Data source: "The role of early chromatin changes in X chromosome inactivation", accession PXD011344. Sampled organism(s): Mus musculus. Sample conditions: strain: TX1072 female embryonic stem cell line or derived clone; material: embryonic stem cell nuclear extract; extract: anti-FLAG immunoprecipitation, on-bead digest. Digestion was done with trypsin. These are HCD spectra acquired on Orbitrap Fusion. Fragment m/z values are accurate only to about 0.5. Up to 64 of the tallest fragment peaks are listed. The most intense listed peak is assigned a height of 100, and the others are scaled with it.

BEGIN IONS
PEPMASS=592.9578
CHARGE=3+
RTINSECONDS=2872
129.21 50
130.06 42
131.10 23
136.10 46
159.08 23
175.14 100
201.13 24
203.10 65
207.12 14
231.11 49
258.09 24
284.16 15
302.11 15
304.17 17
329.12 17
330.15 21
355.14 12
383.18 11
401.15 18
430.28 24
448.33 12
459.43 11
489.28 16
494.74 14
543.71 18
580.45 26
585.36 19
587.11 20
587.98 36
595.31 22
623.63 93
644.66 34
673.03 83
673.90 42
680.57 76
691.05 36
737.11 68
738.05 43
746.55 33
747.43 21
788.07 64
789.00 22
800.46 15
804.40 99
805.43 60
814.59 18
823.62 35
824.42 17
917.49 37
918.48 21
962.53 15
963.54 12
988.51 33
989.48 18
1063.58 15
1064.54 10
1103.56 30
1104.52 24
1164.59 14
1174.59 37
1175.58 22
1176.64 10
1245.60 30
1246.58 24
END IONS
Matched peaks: 175.14 is y_1 +R, 304.17 is y_2 +E, 623.63 is y_12^2, 917.49 is b_10, 459.43 is b_10^2, 1103.56 is b_12 +SV, 1174.59 is b_13 +A, 587.98 is b_13^2, 302.11 is y_5^2 or b_7^2, 401.15 is b_9-NH3^2 or b_9-H2O^2, 585.36 is b_7-NH3 or y_5-H2O, 587.11 is precursor-H2O^3, 918.48 is b_10 13C, 1104.52 is b_12 13C
Best candidate: KGSSGNASEVSVACLT[Dehydrated]ER
Probability correct: 45%
Runners-up: KGSSGNASEVSVACLTE[Dehydrated]R, 15%
These differ only in where the modification sits.
Precursor neutral mass: 1775.852 Da